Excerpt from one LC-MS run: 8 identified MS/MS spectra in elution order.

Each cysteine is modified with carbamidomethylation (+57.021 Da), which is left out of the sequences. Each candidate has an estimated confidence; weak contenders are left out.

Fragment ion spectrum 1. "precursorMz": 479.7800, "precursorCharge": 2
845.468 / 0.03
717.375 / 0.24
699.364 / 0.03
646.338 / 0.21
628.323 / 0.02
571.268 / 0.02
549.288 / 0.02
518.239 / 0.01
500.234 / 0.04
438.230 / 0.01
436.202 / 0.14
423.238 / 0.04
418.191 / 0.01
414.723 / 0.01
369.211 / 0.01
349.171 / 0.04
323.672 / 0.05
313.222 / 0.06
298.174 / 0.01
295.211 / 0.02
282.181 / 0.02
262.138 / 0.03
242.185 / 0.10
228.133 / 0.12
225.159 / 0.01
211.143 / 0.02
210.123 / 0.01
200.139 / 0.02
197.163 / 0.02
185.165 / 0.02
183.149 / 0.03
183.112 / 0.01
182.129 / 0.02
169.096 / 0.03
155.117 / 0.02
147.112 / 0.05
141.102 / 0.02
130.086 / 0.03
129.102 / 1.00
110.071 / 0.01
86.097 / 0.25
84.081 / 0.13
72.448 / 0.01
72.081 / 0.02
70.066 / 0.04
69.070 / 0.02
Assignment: IKAPISSDK [very strong, 99%]
Chemical formula: C42H75N11O14
Explained intensity: 89%
Residues the ladder does not order: none
Peak labels: {"y1-H2O+": 129.10, "immonium L/I": 86.10, "y7+": 717.38, "y6+": 646.34, "y4+": 436.20, "immonium K-NH3": 84.08, "b2+": 242.19, "b3+": 313.22, "y1+": 147.11, "y6++": 323.67, "y8++": 423.24, "y3+": 349.17, "immonium P": 70.07, "PISSD internal": 500.23, "y7-H2O+": 699.36, "PI-CO internal": 183.15, "AP internal": 169.10, "y2+": 262.14, "y1-NH3+": 130.09, "y8+": 845.47, "y5+": 549.29, "PI internal": 211.14, "KA internal": 200.14, "API internal": 282.18, "b3-H2O+": 295.21, "y6-H2O+": 628.32, "AP-CO internal": 141.10, "PIS internal": 298.17, "APIS internal": 369.21, "y4-H2O+": 418.19, "b2-NH3+": 225.16, "y8-NH3++": 414.72}

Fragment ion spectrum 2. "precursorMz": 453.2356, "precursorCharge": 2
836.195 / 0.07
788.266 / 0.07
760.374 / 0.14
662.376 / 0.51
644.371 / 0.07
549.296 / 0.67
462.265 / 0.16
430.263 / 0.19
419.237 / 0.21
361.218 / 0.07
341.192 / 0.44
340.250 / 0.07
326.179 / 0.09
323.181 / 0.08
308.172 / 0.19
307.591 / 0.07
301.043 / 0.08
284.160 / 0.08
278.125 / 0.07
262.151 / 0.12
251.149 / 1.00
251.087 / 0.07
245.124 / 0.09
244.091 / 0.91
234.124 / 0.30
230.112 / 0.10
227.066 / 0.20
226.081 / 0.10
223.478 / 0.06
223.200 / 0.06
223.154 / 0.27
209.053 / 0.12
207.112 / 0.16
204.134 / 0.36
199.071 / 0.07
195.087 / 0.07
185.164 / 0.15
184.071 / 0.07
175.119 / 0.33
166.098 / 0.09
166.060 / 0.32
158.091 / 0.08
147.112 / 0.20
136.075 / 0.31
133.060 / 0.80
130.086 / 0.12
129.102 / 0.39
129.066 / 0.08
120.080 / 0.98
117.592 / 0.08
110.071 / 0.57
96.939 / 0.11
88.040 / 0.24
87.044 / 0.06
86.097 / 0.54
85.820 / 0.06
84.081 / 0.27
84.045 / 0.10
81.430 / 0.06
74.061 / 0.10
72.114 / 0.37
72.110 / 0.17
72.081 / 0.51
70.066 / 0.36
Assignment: DQLSTVSR [very strong, 99%]
Chemical formula: C36H64N12O15
Explained intensity: 33%
Residues the ladder does not order: D1-Q2
Peak labels: {"b2+": 244.09, "y5+": 549.30, "immonium L/I": 86.10, "y6+": 662.38, "immonium V": 72.08, "y1+": 175.12, "a1+": 88.04, "b2-NH3+": 227.07, "y4+": 462.27, "y2+": 262.15, "b2-H2O+": 226.08, "immonium T": 74.06, "immonium Q-NH3": 84.05, "y2-NH3+": 245.12, "y6-NH3++": 323.18, "y1-NH3+": 158.09, "y3+": 361.22, "y6-H2O+": 644.37}

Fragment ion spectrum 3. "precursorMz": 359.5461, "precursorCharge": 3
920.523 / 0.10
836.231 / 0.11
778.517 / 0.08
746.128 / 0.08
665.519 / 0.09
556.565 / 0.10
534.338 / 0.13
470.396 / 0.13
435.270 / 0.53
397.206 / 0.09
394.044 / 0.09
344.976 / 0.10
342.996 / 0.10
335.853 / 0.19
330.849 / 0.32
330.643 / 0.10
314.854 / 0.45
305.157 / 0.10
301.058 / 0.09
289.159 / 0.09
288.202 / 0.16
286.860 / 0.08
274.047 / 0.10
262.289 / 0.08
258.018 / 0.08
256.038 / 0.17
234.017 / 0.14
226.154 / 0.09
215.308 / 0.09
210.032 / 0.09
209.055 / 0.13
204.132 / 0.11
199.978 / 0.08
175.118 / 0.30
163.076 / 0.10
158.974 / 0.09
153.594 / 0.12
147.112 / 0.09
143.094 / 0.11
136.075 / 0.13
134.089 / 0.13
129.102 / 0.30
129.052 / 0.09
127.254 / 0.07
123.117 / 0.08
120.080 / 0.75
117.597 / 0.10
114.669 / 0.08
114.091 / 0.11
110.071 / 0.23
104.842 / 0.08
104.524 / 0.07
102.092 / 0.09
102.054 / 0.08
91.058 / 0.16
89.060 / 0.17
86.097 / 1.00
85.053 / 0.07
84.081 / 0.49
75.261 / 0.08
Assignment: M[Oxidation]KPGIVFLR [strong, 95%]
Chemical formula: C50H85N13O11S
Explained intensity: 35%
Residues the ladder does not order: M1-I5
Peak labels: {"immonium L/I": 86.10, "immonium F": 120.08, "y3+": 435.27, "immonium K-NH3": 84.08, "y1+": 175.12, "y2+": 288.20, "y4+": 534.34}

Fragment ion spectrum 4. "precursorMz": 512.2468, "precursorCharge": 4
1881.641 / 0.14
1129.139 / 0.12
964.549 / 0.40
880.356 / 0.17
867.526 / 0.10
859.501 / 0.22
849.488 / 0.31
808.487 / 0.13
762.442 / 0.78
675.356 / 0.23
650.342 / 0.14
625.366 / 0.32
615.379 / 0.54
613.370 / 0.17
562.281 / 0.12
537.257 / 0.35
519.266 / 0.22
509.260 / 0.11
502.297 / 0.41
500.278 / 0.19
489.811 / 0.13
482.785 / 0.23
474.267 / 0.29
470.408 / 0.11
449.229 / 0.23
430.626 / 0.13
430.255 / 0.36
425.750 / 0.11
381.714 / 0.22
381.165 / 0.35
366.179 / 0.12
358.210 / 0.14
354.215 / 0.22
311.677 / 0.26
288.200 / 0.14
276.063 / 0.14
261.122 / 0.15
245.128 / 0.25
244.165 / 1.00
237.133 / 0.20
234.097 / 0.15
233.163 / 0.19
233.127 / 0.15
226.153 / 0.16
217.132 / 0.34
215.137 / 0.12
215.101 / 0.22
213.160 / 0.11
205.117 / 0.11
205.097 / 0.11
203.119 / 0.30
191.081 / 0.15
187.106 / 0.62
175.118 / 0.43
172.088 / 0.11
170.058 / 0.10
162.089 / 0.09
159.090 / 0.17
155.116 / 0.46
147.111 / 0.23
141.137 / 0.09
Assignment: GWHVGICDMDIHGPNIPK [strong, 90%]
Chemical formula: C90H136N26O25S2
Explained intensity: 21%
Residues the ladder does not order: G1-H3, V4-G5, C7-I11, G13-I16
Peak labels: {"y2+": 244.17, "b5+": 537.26, "b3+": 381.17, "y6+": 625.37, "y1+": 147.11, "y7++": 381.71, "immonium W": 159.09, "y2-H2O+": 226.15, "b6+": 650.34, "a5+": 509.26}

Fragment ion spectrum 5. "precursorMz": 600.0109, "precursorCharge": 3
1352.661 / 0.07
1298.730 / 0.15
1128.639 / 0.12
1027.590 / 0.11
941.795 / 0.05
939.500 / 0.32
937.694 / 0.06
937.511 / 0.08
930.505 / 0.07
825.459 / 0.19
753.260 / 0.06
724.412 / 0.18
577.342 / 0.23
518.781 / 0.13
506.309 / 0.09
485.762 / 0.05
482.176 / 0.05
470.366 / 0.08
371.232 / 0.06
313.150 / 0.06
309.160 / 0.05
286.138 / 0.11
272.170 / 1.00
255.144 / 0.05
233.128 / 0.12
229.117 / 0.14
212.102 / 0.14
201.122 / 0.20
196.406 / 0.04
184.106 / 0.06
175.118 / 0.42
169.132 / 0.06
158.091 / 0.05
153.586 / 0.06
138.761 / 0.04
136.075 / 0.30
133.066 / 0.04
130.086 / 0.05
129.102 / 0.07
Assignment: VEGLTPGLYVLIRDPR [strong, 90%]
Chemical formula: C82H136N22O23
Explained intensity: 44%
Residues the ladder does not order: V1-E2, L4-D14
Peak labels: {"y2+": 272.17, "y1+": 175.12, "immonium Y": 136.08, "a2+": 201.12, "b2+": 229.12, "b3+": 286.14, "y2-NH3+": 255.14, "y1-NH3+": 158.09}
Another precursor seems to contribute: YPNTFAALFR, 2+, precursor 600.31. Ions: y4+ 506.31, y5+ 577.34, y6+ 724.41, y7+ 825.46, y8+ 939.50

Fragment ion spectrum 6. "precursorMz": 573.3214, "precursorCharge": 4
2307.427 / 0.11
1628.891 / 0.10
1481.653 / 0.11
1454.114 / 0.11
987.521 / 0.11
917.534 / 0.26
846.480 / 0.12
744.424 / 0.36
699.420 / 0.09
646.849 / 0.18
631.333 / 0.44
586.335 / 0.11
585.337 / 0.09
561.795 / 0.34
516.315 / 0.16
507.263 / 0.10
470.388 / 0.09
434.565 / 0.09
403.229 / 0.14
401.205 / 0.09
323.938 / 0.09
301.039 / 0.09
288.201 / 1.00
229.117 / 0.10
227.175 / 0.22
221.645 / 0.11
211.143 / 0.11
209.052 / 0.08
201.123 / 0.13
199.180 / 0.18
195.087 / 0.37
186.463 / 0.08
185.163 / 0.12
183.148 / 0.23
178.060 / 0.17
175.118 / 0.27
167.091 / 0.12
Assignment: GHQALLDHLHLTPLLDLDLR [strong, 90%]
Chemical formula: C103H168N30O29
Explained intensity: 64%
Residues the ladder does not order: G1-H2, Q3-L5, L6-H10, L11-L14
Peak labels: {"y2+": 288.20, "y5+": 631.33, "b2+": 195.09, "y6+": 744.42, "b10++": 561.80, "y1+": 175.12, "PL-CO internal": 183.15, "LL internal": 227.18, "LL-CO internal": 199.18, "y4+": 516.32, "y3+": 403.23, "LD-CO internal": 201.12, "a2+": 167.09, "PL internal": 211.14, "LD internal": 229.12, "b5+": 507.26}

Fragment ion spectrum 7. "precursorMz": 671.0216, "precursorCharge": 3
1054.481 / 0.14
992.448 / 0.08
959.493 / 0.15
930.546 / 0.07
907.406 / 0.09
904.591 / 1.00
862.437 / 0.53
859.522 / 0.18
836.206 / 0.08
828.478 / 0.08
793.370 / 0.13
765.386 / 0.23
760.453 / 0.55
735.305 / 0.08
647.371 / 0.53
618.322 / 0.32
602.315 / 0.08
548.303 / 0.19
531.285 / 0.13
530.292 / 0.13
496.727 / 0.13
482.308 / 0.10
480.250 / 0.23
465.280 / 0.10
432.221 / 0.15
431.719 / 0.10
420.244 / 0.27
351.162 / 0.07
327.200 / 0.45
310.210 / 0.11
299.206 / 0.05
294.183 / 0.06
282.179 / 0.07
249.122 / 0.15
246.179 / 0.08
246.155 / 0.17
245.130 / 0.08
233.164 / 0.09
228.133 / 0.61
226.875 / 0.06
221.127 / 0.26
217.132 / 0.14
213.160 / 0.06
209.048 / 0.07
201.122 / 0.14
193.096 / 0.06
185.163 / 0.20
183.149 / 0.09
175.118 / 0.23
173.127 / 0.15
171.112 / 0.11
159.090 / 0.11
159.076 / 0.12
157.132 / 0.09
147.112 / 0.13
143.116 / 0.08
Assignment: GTGYCTLVTGAAVLVQSSVK [strong, 90%]
Chemical formula: C87H147N23O29S
Explained intensity: 24%
Residues the ladder does not order: G1-T2, G3-A11
Peak labels: {"y7+": 760.45, "y6+": 647.37, "y4+": 420.24, "y5+": 548.30, "y8+": 859.52, "y5-H2O+": 530.29, "y1+": 147.11, "b2+": 159.08, "b7-H2O+": 735.31, "b10-H2O+": 992.45, "y2+": 246.18, "y9+": 930.55}

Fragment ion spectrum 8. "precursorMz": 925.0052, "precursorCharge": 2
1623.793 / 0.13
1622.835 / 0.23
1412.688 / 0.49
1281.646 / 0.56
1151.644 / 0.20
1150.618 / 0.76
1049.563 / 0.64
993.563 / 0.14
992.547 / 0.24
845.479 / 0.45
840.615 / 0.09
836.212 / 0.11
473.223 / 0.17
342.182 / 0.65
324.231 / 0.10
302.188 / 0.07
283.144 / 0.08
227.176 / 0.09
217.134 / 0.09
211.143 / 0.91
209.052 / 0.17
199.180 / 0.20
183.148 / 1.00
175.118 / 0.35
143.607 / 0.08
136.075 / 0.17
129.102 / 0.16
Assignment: IIPIMMTGFGTIQTAVR [very strong, 99%]
Chemical formula: C83H141N21O22S2
Explained intensity: 82%
Residues the ladder does not order: G10-V16
Peak labels: {"IP-CO internal": 183.15, "IP internal": 211.14, "y11+": 1150.62, "PIM internal": 342.18, "y10+": 1049.56, "y12+": 1281.65, "y13+": 1412.69, "y8+": 845.48, "y1+": 175.12, "y9+": 992.55, "y15+": 1622.84, "a2+": 199.18, "PIMM internal": 473.22, "b3+": 324.23, "b2+": 227.18}

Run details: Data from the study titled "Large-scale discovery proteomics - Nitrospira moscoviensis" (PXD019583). The sample material stems from Nitrospira moscoviensis. Sample details: run type: fraction series; strain: M-1; genome: NZ_CP011801.1; material: cells; medium: NOB mineral salts medium with nitrite; setting: membrane bioreactor, steady state; extract: soluble protein fraction, high pH reversed-phase fractionated; fraction: high pH fraction 8. Digestion of the proteins employed trypsin. The instrument used was Q Exactive.